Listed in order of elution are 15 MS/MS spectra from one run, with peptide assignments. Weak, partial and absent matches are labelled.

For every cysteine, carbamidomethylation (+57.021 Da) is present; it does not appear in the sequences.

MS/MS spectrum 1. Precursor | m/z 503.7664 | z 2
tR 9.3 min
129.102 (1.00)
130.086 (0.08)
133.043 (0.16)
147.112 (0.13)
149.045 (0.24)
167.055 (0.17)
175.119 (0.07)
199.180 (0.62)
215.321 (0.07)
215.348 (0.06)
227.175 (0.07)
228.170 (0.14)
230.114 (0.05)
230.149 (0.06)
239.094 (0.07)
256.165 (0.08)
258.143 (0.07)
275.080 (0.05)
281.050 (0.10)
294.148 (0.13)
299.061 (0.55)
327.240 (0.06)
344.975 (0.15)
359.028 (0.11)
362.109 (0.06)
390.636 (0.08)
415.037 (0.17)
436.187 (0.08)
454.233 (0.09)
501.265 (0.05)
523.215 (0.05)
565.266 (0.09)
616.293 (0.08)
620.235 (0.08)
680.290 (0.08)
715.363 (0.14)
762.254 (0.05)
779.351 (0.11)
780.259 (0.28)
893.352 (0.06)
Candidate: VKVN[+0.9840]GVDM[+15.9949]K [0.99]
Mass error: +1.8 ppm
Bonds covered: 6 of 8
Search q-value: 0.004
Organism: Mus musculus
Precursor neutral mass: 1005.518 Da
Matched peaks:
- 129.102: y(1)-H2O
- 130.086: y(1)-NH3
- 147.112: y(1)
- 228.170: b(2)
- 230.149: y(2)-CH4SO
- 294.148: y(2)
- 327.240: b(3)
- 454.233: y(8)²⁺
- 501.265: y(5)-CH4SO
- 565.266: y(5)
- 616.293: y(6)-CH4SO
- 680.290: y(6)
- 715.363: y(7)-CH4SO
- 779.351: y(7)

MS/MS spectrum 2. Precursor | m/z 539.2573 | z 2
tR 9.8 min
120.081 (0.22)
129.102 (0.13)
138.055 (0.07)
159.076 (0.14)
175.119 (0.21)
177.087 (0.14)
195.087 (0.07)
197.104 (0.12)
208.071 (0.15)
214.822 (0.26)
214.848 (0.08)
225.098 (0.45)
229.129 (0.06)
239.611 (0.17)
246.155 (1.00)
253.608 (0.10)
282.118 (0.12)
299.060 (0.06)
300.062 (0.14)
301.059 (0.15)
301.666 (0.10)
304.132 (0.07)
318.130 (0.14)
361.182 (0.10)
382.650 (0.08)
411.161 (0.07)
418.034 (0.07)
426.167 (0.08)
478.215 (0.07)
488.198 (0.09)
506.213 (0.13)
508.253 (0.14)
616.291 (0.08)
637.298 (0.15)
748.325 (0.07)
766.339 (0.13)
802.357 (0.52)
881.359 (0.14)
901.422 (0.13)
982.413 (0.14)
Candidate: KATDAEADVAS [0.75] / something else [0.25]
Precursor neutral mass: 1076.500 Da
Matched peaks:
- 159.076: y(2)-H2O
- 177.087: y(2)
- 478.215: b(10)-NH3²⁺
- 616.291: b(6)
- 802.357: b(8)
- 901.422: b(9)

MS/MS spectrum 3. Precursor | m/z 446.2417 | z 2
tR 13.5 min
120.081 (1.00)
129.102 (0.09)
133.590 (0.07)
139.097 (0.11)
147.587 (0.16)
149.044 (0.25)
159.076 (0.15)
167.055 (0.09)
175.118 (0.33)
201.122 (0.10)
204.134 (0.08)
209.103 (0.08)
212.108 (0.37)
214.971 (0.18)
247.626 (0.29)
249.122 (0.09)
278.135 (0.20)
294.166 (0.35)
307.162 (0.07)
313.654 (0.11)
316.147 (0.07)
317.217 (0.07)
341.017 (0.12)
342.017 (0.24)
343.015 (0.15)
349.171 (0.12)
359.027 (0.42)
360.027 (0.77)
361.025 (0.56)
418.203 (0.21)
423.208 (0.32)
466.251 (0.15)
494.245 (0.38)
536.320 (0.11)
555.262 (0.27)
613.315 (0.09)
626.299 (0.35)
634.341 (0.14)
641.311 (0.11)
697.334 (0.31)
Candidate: TGVSTEIGK [0.70] / something else [0.30]
Precursor neutral mass: 890.469 Da
Matched peaks:
- 129.102: y(1)-H2O
- 159.076: b(2)
- 204.134: y(2)
- 317.217: y(3)
- 634.341: y(6)

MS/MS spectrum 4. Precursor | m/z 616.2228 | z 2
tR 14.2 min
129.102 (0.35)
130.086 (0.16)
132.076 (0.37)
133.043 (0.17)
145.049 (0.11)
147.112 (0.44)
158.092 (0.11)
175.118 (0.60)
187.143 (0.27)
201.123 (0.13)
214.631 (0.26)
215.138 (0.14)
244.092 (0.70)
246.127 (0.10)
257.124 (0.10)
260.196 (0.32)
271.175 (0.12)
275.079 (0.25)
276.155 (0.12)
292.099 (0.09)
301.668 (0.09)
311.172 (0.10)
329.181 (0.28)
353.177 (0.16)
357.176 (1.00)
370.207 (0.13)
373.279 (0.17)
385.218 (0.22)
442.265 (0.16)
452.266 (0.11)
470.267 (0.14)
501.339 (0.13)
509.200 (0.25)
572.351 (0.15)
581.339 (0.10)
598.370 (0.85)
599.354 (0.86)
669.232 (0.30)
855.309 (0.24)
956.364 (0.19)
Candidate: NCTWCSCDK as its M+1 isotope [0.99]
Bonds covered: 5 of 8
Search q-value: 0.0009
Organism: Mus musculus
Precursor neutral mass: 1230.431 Da (M+1 peak)
Matched peaks:
- 129.102: y(1)-H2O
- 130.086: y(1)-NH3
- 133.043: imm C(cam)
- 147.112: y(1)
- 275.079: b(2)
- 509.200: y(4)
- 669.232: y(5)
- 855.309: y(6)
- 956.364: y(7)

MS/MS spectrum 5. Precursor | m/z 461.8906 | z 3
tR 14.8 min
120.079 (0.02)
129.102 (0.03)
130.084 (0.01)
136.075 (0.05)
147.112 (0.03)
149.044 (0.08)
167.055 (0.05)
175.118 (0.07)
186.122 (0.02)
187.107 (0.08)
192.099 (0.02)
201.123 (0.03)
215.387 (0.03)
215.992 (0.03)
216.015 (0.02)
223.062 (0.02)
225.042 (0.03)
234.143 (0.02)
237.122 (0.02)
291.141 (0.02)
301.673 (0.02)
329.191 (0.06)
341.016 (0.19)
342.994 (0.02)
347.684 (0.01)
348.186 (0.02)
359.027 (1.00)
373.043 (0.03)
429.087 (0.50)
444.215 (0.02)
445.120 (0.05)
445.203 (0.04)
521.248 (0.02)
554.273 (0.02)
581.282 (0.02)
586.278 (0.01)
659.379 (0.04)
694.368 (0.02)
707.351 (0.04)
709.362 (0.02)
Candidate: RDPQGPFAACHK [0.60] / something else [0.40]
Precursor neutral mass: 1382.650 Da
Matched peaks:
- 120.079: imm F
- 129.102: y(1)-H2O
- 130.084: y(1)-NH3
- 147.112: y(1)
- 444.215: y(8)²⁺
- 554.273: b(5)
- 586.278: y(5)

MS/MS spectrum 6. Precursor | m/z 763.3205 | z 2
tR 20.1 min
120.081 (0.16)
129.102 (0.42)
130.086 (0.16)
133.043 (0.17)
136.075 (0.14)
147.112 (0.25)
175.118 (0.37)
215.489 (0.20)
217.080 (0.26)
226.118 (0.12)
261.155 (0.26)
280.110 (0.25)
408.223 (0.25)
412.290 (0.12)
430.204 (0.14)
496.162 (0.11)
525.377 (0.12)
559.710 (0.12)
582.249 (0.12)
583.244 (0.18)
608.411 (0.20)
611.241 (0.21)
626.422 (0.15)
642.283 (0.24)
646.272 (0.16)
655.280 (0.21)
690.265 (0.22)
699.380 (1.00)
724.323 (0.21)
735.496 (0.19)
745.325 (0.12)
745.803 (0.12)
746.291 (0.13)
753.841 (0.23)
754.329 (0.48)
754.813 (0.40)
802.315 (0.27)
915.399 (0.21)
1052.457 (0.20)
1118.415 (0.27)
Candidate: TDEQHLCPDFNK, carrying a sodium ion in place of a proton (+21.982 Da) at an undetermined site [0.90]
Organism: Mus musculus
Precursor neutral mass: 1524.626 Da
Matched peaks:
- 120.081: imm F
- 129.102: y(1)-H2O
- 130.086: y(1)-NH3
- 133.043: imm C(cam)
- 147.112: y(1)
- 217.080: b(2)
- 261.155: y(2)
- 408.223: y(3)
- 559.710: b(9)²⁺
- 582.249: y(9)-NH3²⁺
- 583.244: a(5)
- 611.241: b(5)
- 642.283: y(5)
- 646.272: y(10)-H2O²⁺
- 655.280: y(10)²⁺
- 690.265: b(11)²⁺
- 724.323: b(6)
- 802.315: y(6)
- 915.399: y(7)
- 1052.457: y(8)
- 1118.415: b(9)

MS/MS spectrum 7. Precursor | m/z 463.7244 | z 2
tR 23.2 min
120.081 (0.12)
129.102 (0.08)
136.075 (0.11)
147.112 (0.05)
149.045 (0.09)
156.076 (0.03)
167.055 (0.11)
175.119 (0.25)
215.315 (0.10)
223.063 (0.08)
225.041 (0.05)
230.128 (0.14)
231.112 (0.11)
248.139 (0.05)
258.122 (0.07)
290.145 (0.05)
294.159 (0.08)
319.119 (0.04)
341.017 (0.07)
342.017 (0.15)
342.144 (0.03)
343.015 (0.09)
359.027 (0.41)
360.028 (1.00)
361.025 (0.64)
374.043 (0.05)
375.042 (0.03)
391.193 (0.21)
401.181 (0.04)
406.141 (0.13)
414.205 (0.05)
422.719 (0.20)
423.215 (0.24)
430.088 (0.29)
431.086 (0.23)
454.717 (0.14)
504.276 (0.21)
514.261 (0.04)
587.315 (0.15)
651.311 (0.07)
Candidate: QFM[+15.9949]LTDR [0.99]
Mass error: +1.6 ppm
Bonds covered: 5 of 6
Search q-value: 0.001
Precursor neutral mass: 925.434 Da
Termini: one end was not made by the enzyme
Matched peaks:
- 120.081: imm F
- 175.119: y(1)
- 248.139: a(2)
- 258.122: b(2)-H2O
- 290.145: y(2)
- 391.193: y(3)
- 406.141: b(3)-NH3
- 454.717: parent-H2O²⁺
- 504.276: y(4)
- 587.315: y(5)-CH4SO
- 651.311: y(5)

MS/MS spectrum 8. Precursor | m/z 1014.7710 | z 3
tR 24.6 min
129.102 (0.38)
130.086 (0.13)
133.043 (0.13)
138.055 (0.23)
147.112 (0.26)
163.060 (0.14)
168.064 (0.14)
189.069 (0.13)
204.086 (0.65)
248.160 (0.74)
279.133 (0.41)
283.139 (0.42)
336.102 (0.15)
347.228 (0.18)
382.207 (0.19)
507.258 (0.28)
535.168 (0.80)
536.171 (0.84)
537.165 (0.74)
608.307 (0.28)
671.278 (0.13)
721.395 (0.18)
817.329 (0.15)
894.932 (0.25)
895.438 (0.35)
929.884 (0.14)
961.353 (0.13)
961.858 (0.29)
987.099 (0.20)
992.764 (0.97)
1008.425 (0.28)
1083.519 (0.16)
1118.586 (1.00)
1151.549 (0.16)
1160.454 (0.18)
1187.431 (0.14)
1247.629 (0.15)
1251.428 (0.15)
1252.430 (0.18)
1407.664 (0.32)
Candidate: GMM[+15.9949]CQDHSCKPGQVCEPSGGVLTCVTK as its M+3 isotope [0.80] / GM[+15.9949]MCQDHSCKPGQVCEPSGGVLTCVTK as its M+3 isotope [0.10] / something else [0.10]
Too few site-determining ions to place the modification firmly.
Precursor neutral mass: 3041.291 Da (M+3 peak)
Matched peaks under the best match:
- 129.102: y(1)-H2O
- 130.086: y(1)-NH3
- 133.043: imm C(cam)
- 147.112: y(1)
- 189.069: b(2)
- 248.160: y(2)
- 283.139: internal PGQ
- 336.102: b(3)
- 347.228: y(3)
- 382.207: internal PGQV
- 507.258: y(4)
- 608.307: y(5)
- 671.278: internal PGQVCE
- 721.395: y(6)
- 894.932: y(17)²⁺
- 895.438: y(17)²⁺ isotope
- 961.353: b(16)²⁺
- 961.858: b(16)²⁺ isotope
- 1118.586: y(11)
- 1187.431: b(10)-CH4SO
- 1247.629: y(12)
- 1251.428: b(10)
- 1252.430: b(10) isotope
- 1407.664: y(13)

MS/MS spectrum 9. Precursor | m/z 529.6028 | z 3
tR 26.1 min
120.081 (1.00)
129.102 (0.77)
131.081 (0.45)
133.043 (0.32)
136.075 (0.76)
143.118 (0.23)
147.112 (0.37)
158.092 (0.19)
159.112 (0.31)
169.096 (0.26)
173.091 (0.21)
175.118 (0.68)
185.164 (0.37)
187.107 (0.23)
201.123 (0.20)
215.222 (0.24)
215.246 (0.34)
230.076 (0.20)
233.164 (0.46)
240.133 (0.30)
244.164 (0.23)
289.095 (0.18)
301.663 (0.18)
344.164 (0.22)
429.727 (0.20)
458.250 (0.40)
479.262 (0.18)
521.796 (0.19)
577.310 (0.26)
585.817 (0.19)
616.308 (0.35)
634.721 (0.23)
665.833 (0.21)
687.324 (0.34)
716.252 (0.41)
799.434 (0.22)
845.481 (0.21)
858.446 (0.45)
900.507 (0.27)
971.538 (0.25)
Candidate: NDDLTAVGGKPEGWK [0.80] / something else [0.20]
Precursor neutral mass: 1585.787 Da
Matched peaks:
- 129.102: y(1)-H2O
- 147.112: y(1)
- 230.076: b(2)
- 429.727: y(8)²⁺
- 479.262: y(9)²⁺
- 616.308: y(5)
- 858.446: y(8)

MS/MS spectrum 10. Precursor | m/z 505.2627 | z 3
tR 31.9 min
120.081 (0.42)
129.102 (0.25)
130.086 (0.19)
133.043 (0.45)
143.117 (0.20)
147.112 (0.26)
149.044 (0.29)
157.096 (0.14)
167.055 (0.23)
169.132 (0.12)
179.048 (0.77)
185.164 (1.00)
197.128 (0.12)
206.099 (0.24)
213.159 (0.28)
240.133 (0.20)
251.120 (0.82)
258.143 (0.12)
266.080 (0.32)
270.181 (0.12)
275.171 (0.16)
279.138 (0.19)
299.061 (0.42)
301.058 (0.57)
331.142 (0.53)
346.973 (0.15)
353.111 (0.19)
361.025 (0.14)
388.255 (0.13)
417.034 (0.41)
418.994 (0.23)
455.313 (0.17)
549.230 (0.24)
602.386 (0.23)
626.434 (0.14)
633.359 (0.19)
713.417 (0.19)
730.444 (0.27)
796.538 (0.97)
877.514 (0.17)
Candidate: PSTMVVEHPEFLK [0.45] / something else [0.55]
Precursor neutral mass: 1512.766 Da
Matched peaks:
- 120.081: imm F
- 129.102: y(1)-H2O
- 130.086: y(1)-NH3
- 147.112: y(1)
- 157.096: a(2)
- 258.143: a(3)
- 633.359: y(5)

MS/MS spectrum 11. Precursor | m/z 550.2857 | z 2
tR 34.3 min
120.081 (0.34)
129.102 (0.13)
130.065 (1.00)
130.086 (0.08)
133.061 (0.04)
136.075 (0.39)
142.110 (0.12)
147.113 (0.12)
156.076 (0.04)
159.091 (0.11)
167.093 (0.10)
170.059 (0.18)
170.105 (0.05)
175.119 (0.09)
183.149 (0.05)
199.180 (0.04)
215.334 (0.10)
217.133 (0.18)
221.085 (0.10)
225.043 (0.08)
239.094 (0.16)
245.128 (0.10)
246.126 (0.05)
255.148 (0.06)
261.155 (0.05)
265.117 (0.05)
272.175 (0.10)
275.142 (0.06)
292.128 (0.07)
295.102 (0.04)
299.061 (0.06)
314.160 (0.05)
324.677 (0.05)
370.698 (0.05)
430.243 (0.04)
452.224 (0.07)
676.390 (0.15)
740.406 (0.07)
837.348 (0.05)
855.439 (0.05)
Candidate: PFYFQGVNK [0.40] / something else [0.60]
Precursor neutral mass: 1098.557 Da
Matched peaks:
- 120.081: imm F
- 129.102: y(1)-H2O
- 130.086: y(1)-NH3
- 136.075: imm Y
- 147.113: y(1)
- 217.133: a(2)
- 245.128: b(2)
- 261.155: y(2)
- 855.439: y(7)

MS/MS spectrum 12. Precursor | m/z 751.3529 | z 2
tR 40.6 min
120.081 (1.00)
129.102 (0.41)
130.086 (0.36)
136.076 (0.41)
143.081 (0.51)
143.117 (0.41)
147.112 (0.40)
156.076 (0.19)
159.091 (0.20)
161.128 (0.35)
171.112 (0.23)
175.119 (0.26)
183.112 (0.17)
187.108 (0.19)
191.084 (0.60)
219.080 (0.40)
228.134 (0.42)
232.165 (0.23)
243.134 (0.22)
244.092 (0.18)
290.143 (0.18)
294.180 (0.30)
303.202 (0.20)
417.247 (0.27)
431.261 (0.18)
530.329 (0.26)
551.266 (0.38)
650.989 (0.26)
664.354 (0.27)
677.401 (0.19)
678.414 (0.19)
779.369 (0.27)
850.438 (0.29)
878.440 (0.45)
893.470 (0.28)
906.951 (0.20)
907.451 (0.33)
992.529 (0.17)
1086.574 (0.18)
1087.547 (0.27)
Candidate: SMFDQTQIQEFK [0.85] / something else [0.15]
Mass error: -0.4 ppm
Bonds covered: 4 of 11
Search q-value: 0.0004
Organism: Mus musculus
Precursor neutral mass: 1500.691 Da
Termini: one end was not made by the enzyme
Matched peaks:
- 120.081: imm F
- 129.102: y(1)-H2O
- 130.086: y(1)-NH3
- 147.112: y(1)
- 191.084: a(2)
- 219.080: b(2)
- 294.180: y(2)
- 893.470: y(7)

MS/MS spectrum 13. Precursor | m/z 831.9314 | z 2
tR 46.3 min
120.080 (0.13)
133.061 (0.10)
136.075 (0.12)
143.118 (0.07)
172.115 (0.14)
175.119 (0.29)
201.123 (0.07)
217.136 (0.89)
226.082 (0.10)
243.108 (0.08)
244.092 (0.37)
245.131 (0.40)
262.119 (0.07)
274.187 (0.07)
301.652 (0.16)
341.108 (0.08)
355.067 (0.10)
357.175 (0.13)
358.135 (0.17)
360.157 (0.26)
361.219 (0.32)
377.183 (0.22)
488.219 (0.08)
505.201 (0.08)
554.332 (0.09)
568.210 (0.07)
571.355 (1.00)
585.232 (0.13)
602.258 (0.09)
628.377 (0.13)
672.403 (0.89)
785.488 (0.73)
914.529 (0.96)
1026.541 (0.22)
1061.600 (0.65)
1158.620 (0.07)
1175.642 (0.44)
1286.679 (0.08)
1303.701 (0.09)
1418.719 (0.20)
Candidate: MLDQNFEITPISVR [0.99]
Mass error: +2.1 ppm
Bonds covered: 11 of 13
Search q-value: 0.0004
Organism: Mus musculus
Precursor neutral mass: 1661.848 Da
Termini: one end was not made by the enzyme
Matched peaks:
- 120.080: imm F
- 175.119: y(1)
- 201.123: internal IS
- 217.136: a(2)
- 243.108: internal QN
- 244.092: internal DQ
- 245.131: b(2)
- 262.119: internal NF
- 274.187: y(2)
- 357.175: internal LDQ
- 358.135: internal DQN
- 360.157: b(3)
- 361.219: y(3)
- 488.219: b(4)
- 505.201: internal DQNF
- 554.332: y(5)-NH3
- 571.355: y(5)
- 585.232: b(5)-NH3
- 602.258: b(5)
- 672.403: y(6)
- 785.488: y(7)
- 914.529: y(8)
- 1061.600: y(9)
- 1158.620: y(10)-NH3
- 1175.642: y(10)
- 1286.679: y(11)-NH3
- 1303.701: y(11)
- 1418.719: y(12)

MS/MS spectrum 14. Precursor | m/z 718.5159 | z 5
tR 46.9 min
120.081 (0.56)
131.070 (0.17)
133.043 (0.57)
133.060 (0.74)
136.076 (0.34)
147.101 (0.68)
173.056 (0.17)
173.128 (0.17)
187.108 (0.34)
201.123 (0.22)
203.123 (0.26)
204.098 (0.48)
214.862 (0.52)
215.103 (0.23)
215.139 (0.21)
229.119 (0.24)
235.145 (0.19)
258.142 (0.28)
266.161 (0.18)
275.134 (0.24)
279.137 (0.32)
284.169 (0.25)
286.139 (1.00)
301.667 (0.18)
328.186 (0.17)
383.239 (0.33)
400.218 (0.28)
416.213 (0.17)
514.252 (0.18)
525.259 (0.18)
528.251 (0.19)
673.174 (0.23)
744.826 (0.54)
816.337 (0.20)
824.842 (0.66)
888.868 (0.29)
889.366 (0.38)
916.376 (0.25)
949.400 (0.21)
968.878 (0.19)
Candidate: DGLLDVMVGDNHAAMLCGACGNFDGDRN[+0.9840]NDVHK [0.40] / DGLLDVMVGDNHAAMLCGACGNFDGDRNN[+0.9840]DVHK [0.35] / DGLLDVMVGDNHAAMLCGACGN[+0.9840]FDGDRNNDVHK [0.05] / something else [0.20]
Too few site-determining ions to place the modification firmly.
Organism: Mus musculus
Precursor neutral mass: 3587.543 Da
Matched peaks under the best match:
- 120.081: imm F
- 133.043: imm C(cam)
- 173.056: b(2)
- 258.142: a(3)
- 266.161: y(2)-H2O
- 284.169: y(2)
- 286.139: b(3)
- 328.186: internal LDV
- 383.239: y(3)
- 514.252: b(5)
- 528.251: y(9)²⁺
- 744.826: y(13)²⁺
- 816.337: y(14)-NH3²⁺
- 824.842: y(14)²⁺
- 888.868: y(16)²⁺
- 889.366: y(16)²⁺ isotope
- 968.878: y(17)²⁺

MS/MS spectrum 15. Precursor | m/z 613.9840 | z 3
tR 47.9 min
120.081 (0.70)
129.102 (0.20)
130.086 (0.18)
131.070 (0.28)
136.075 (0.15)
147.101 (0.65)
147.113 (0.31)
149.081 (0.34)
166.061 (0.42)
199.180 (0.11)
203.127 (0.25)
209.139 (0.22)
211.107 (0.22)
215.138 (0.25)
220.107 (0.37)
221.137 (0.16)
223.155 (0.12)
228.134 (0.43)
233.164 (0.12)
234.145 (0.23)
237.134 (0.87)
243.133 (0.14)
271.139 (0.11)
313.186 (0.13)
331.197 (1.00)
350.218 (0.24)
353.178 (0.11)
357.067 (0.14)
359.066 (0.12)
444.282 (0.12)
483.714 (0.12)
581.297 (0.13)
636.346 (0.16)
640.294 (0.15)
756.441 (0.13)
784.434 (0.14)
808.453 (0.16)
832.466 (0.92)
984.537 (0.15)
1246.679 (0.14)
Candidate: VHIFFQDGMVTVIPSK + a sodium ion in place of a proton (+21.982 Da) (site open) [0.40] / something else [0.60]
Precursor neutral mass: 1838.930 Da
Matched peaks:
- 120.081: imm F
- 129.102: y(1)-H2O
- 130.086: y(1)-NH3
- 147.113: y(1)
- 209.139: a(2)
- 234.145: y(2)
- 237.134: b(2)
- 313.186: y(3)-H2O
- 331.197: y(3)
- 350.218: b(3)
- 444.282: y(4)
- 640.294: b(11)-H2O²⁺

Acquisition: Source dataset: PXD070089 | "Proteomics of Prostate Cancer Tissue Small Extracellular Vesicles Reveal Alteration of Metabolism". The sample derives from Mus musculus. Experimental condition: material: prostate tissue small extracellular vesicles; extract: ultracentrifugation with iodixanol density cushion. The proteins had been digested by trypsin. Instrument: Q Exactive HF (fragmentation by HCD).